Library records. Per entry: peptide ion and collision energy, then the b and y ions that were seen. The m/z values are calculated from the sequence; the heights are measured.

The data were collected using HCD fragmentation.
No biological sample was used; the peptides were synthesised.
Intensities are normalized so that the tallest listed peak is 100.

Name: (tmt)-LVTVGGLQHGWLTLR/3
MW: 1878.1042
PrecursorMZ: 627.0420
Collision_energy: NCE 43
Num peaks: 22
175.119 62 y1
288.203 13 y2
343.254 69 b1
389.251 23 y3
441.751 24 y7²⁺
442.323 63 b2
502.335 25 y4
543.370 85 b3
567.845 6 b9²⁺
596.356 10 b10²⁺
619.344 1 y11²⁺
642.439 25 b4
688.414 24 y5
699.460 34 b5
745.436 93 y6
756.482 100 b6
869.566 24 b7
882.494 32 y7
997.624 11 b8
1010.553 7 y8
1180.659 1 y10
1237.680 4 y11

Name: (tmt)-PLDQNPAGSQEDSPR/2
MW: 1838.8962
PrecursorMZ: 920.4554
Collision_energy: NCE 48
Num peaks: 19
175.119 75 y1
272.172 42 y2
327.223 6 b1
359.204 100 y3
440.307 25 b2
474.231 12 y4
555.334 85 b3
603.273 2 y5
683.393 18 b4
731.332 2 y6
797.435 23 b5
818.364 1 y7
875.385 3 y8
894.488 3 b6
946.422 1 y9
965.525 1 b7
1043.475 6 y10
1157.518 1 y11
1285.577 3 y12

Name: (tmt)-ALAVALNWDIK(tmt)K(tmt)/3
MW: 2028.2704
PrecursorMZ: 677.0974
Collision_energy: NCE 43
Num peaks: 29
301.207 85 b1
367.270 7 y2²⁺
376.276 48 y1
414.291 70 b2
423.812 70 y3²⁺
481.326 7 y4²⁺
485.328 100 b3
574.366 8 y5²⁺
584.397 68 b4
631.387 9 y6²⁺
655.434 58 b5
687.929 5 y7²⁺
723.448 7 y8²⁺
733.534 14 y2
768.518 20 b6
772.982 4 y9²⁺
808.500 3 y10²⁺
827.508 2 b11²⁺
846.618 11 y3
865.042 2 y11²⁺
882.561 11 b7
961.645 9 y4
1068.640 2 b8
1147.724 5 y5
1183.667 8 b9
1261.767 6 y6
1296.751 2 b10
1374.851 3 y7
1445.888 3 y8

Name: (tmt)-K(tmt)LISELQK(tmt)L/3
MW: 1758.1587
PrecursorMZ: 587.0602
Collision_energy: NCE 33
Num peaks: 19
294.218 18 b1²⁺
350.760 38 b2²⁺
407.302 100 b3²⁺
450.818 32 b4²⁺
489.360 36 y2
515.339 76 b5²⁺
571.881 61 b6²⁺
617.418 44 y3
635.910 39 b7²⁺
700.512 4 b2
730.502 23 y4
813.596 7 b3
859.545 13 y5
946.577 43 y6
1029.671 5 b5
1059.661 11 y7
1142.755 4 b6
1172.745 5 y8
1270.813 4 b7

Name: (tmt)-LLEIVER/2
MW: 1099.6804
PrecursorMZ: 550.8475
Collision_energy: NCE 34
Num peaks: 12
175.119 100 y1
304.162 3 y2
343.254 33 b1
403.230 2 y3
456.338 12 b2
516.314 17 y4
585.381 48 b3
645.357 11 y5
698.465 55 b4
758.441 29 y6
797.533 41 b5
926.576 44 b6

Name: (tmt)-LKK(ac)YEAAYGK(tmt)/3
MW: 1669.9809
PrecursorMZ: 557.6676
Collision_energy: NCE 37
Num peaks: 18
298.684 5 y3²⁺
321.231 46 b3²⁺
376.276 27 y1
402.763 2 b4²⁺
433.297 100 y2
467.284 4 b5²⁺
471.349 37 b2
502.803 2 b6²⁺
596.361 72 y3
641.455 21 b3
667.398 39 y4
738.435 28 y5
804.518 4 b4
867.477 10 y6
933.561 4 b5
1004.598 1 b6
1030.541 2 y7
1075.635 2 b7

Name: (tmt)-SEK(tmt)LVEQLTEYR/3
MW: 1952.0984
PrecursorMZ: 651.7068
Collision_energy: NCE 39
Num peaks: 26
175.119 64 y1
317.202 14 b1
338.182 100 y2
402.255 34 b3²⁺
446.245 25 b2
458.797 49 b4²⁺
467.225 5 y3
508.331 37 b5²⁺
568.273 12 y4
572.853 66 b6²⁺
636.882 60 b7²⁺
681.357 11 y5
693.424 15 b8²⁺
743.948 6 b9²⁺
754.438 6 y10²⁺
803.503 8 b3
808.469 4 b10²⁺
809.415 20 y6
818.959 3 y11²⁺
916.587 6 b4
938.458 21 y7
1015.655 5 b5
1037.526 18 y8
1144.698 9 b6
1150.610 13 y9
1272.756 3 b7

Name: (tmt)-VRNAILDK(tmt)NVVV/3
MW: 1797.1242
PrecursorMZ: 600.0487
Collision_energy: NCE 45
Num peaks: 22
118.086 8 y1
217.155 14 y2
243.174 27 b2²⁺
300.195 29 b3²⁺
329.239 13 b1
335.714 35 b4²⁺
392.256 24 b5²⁺
448.798 13 b6²⁺
506.311 100 b7²⁺
599.383 7 b3
600.382 8 y9²⁺
657.403 1 y10²⁺
670.420 11 b4
684.940 9 b8²⁺
741.961 39 b9²⁺
783.504 11 b5
787.524 6 y5
791.496 2 b10²⁺
896.588 5 b6
902.551 2 y6
1011.615 26 b7
1015.635 1 y7

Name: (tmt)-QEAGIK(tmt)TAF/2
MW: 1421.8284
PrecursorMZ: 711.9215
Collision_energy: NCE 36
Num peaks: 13
358.229 85 b1
487.271 100 b2
543.340 79 b6²⁺
558.308 49 b3
593.863 69 b7²⁺
615.330 59 b4
629.382 89 b8²⁺
695.429 77 y4
728.414 81 b5
808.513 15 y5
865.534 63 y6
936.572 82 y7
1065.614 80 y8

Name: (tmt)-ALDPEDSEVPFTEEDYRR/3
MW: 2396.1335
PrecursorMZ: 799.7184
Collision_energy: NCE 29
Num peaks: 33
175.119 12 y1
247.645 25 y3²⁺
301.207 11 b1
305.159 5 y4²⁺
369.680 5 y5²⁺
414.291 7 b2
484.725 3 y7²⁺
494.283 8 y3
529.318 100 b3
606.786 45 y9²⁺
609.310 3 y4
626.371 5 b4
656.320 19 y10²⁺
720.841 3 y11²⁺
738.353 3 y5
755.414 10 b5
764.357 38 y12²⁺
821.871 7 y13²⁺
867.396 3 y6
870.441 30 b6
934.919 85 y15²⁺
957.473 8 b7
968.443 3 y7
992.432 1 y16²⁺
1048.974 3 y17²⁺
1086.515 36 b8
1112.018 5 b17²⁺
1115.512 4 y8
1185.584 16 b9
1212.564 22 y9
1311.633 1 y10
1440.675 1 y11
1903.865 1 b15

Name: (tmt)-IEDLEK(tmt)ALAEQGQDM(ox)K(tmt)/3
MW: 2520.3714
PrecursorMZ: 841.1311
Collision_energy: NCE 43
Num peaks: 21
343.254 42 b1
376.276 45 y1
472.297 34 b2
523.311 8 y2
587.324 100 b3
593.858 37 b6²⁺
629.376 45 b7²⁺
638.338 1 y3
685.918 29 b8²⁺
700.408 20 b4
721.437 20 b9²⁺
785.958 13 b10²⁺
829.450 28 b5
849.988 7 b11²⁺
878.498 6 b12²⁺
942.528 4 b13²⁺
1000.041 6 b14²⁺
1186.708 6 b6
1257.745 6 b7
1370.830 2 b8
1441.867 1 b9

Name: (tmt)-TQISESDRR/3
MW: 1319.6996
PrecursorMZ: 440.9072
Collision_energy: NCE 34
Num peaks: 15
166.114 100 y2²⁺
175.119 35 y1
267.143 33 y4²⁺
331.220 19 y2
331.664 4 y5²⁺
375.180 4 y6²⁺
459.276 47 b2
495.751 5 y8²⁺
533.279 4 y4
572.361 13 b3
573.801 13 b8²⁺
659.393 5 b4
749.354 3 y6
788.435 8 b5
990.496 24 y8

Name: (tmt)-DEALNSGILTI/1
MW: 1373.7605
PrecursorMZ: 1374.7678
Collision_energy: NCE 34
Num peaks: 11
233.150 2 y2
345.197 30 b1
474.240 51 b2
545.277 79 b3
658.361 66 b4
772.404 67 b5
859.436 37 b6
916.457 100 b7
1029.541 78 b8
1142.625 39 b9
1243.673 14 b10